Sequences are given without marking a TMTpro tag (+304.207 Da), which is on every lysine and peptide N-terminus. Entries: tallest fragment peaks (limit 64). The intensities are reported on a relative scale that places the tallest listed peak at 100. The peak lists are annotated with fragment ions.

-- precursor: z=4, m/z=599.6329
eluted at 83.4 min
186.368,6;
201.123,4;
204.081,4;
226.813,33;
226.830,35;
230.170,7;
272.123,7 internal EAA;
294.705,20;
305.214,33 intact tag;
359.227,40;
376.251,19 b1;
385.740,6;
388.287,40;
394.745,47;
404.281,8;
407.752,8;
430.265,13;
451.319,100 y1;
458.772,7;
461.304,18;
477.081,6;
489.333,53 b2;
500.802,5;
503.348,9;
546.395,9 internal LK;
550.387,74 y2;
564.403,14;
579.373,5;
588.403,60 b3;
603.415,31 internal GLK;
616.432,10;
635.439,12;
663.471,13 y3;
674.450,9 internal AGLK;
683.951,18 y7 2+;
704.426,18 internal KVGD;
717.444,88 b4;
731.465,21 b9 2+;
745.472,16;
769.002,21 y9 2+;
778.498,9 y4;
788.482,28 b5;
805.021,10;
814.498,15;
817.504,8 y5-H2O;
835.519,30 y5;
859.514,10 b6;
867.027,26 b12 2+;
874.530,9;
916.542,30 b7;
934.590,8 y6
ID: AIVEAAGLKVGDIVK (prob. 0.99)
Modified residues: only the fixed ones
Bonds covered: 14 of 14
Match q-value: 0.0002
Order taken from the database: none

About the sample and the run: Proteolytic enzyme: trypsin. Tandem mass spectra were obtained on Orbitrap Fusion Lumos.